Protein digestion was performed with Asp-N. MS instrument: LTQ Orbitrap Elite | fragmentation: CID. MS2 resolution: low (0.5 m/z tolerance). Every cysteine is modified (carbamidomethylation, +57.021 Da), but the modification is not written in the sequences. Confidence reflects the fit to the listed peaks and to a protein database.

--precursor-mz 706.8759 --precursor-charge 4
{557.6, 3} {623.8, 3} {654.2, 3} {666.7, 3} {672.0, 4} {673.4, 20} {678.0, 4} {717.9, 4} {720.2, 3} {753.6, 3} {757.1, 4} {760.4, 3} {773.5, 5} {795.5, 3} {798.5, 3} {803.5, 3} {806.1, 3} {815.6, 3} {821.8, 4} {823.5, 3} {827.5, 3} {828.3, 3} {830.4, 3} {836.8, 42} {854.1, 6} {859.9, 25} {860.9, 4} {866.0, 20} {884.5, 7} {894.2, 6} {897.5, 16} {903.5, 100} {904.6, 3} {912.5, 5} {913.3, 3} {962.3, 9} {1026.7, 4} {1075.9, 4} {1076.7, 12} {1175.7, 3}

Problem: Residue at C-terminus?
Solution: Valine, i.e. V.

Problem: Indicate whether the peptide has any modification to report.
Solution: No, nothing to report.

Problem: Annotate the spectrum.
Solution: 773.5 y7+, 854.1 y15++, 912.5 b16++, 962.3 b17++, 1026.7 b18++, 836.8 b22+++, 859.9 b23-NH3+++ or b23-H2O+++, 897.5 b24-H2O+++ or b24-NH3+++, 903.5 b24+++ or b16-H2O++

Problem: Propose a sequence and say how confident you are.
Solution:
* DENGSIKLFNKFPFEGVEVKDISLV, secure

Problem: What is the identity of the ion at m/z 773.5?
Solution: Ion y7+ is the peak at m/z 773.5: the last 7 residues (VKDISLV), charge 1+.

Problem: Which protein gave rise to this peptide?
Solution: Small ribosomal subunit protein uS7A (rps5, O14277), residues 13 to 37.